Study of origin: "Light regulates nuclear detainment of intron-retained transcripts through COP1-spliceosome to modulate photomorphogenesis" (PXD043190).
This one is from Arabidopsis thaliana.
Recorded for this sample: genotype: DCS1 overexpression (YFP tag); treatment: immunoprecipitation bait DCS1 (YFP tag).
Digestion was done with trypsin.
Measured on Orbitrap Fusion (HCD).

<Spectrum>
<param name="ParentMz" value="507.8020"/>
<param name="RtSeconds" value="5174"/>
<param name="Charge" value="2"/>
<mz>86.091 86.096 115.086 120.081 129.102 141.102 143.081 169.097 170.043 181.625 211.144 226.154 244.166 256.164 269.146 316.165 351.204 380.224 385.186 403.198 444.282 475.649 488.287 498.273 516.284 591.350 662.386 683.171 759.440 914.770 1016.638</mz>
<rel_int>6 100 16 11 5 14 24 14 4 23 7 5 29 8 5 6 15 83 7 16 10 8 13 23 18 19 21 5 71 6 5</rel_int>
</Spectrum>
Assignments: 86.096 -> imm L/I | 115.086 -> a2 | 120.081 -> imm F | 129.102 -> y1-H2O | 141.102 -> internal-PA-CO | 143.081 -> b2 | 169.097 -> internal-PA | 211.144 -> internal-LP | 226.154 -> y2-H2O | 244.166 -> y2 | 256.164 -> b3 | 316.165 -> internal-PAF | 380.224 -> y7++ | 403.198 -> internal-PAFS | 444.282 -> y4 | 516.284 -> internal-PAFSL | 591.350 -> y5 | 662.386 -> y6 | 759.440 -> y7
Candidate: AALPAFSLPK - 0.99
Mods: none | Formula: C49H79N11O12 | Theoretical neutral mass: 1013.5910 Da | Error: -1.5 ppm | Observed mass: 1013.589 Da | Specificity: one end was not made by the enzyme | Residues whose order the peaks leave open: S7-L8, P9-K10